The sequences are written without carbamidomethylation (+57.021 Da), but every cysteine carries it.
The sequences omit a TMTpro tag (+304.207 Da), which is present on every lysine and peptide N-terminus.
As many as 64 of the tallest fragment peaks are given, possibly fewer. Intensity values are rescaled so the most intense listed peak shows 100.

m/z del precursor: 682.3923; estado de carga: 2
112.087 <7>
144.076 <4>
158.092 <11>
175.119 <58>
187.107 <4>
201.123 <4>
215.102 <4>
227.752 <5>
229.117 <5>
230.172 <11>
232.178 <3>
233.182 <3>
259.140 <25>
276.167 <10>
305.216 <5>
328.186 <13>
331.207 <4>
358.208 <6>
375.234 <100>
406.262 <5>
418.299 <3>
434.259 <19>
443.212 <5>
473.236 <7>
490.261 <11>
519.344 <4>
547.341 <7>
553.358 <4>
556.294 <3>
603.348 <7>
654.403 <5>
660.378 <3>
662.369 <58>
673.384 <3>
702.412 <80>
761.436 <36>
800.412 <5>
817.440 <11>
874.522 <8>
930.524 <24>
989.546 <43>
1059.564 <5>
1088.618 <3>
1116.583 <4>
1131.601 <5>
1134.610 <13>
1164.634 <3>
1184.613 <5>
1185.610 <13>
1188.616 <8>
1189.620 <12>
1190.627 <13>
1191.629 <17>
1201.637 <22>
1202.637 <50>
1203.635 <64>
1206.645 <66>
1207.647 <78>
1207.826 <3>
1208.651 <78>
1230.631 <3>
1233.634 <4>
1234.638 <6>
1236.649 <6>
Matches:
* EIDVIDVTR (99%)
Elemental formula: C53[13C]7H103N13[15N]2O20
Calculated monoisotopic mass: 1362.7679 Da
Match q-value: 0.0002
Protein match: Histone lysine demethylase PHF8 (PHF8, Q9UPP1)
Organism: Homo sapiens
Residues the ladder does not order: none
Fragment matches:
375.234 y3
702.412 y6
662.369 b3
175.119 y1
989.546 b6
761.436 b4
259.140 y2-17
930.524 y8
434.259 b1
328.186 IDV internal
490.261 y4
817.440 y7
158.092 y1-17
276.167 y2
874.522 b5
547.341 b2
112.087 Imm-R-17
473.236 y4-17
603.348 y5
358.208 y3-17
305.216 whole tag
800.412 y7-17
406.262 a1
229.117 ID internal
443.212 DVID internal
201.123 VT internal
519.344 a2
215.102 DV internal
187.107 DV-28 internal
1088.618 b7
673.384 prec-18^2

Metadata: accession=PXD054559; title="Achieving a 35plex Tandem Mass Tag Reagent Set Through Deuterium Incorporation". The sample material stems from Homo sapiens. Experimental condition: material: cells. Cleavage enzyme: trypsin. Fragmentation: HCD.